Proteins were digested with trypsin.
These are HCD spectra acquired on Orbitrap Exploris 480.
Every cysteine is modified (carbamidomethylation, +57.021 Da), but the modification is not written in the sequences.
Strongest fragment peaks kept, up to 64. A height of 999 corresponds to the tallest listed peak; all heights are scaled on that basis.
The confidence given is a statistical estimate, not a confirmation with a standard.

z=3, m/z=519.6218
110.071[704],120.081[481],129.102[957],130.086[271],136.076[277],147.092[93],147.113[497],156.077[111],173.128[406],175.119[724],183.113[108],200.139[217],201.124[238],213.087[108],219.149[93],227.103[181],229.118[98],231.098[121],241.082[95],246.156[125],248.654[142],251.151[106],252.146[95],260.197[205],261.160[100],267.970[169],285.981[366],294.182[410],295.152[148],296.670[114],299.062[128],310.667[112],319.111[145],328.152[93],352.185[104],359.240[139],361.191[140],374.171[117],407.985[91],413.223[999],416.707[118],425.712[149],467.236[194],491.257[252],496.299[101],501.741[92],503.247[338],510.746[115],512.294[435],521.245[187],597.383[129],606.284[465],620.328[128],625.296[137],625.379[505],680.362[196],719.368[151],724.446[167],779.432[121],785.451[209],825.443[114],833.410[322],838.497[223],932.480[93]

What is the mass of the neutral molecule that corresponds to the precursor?
1555.844 Da, where the mass equals 3 times (m/z − 1.00728).

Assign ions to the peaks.
175.12 → y1
491.26 → y4
606.28 → y5
719.37 → y6
833.41 → y7
932.48 → y8
413.22 → b3
512.29 → b4
625.38 → b5
724.45 → b6
838.50 → b7
597.38 → a5

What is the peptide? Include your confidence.
RQQVLVNIDQTSR
Est. probability: 99%
Other candidates: nothing close

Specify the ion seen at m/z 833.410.
m/z 833.410 is identified as y7, representing the last 7 residues (NIDQTSR), charge 1+.

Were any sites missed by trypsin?
Yes; the enzyme missed 1, after R1.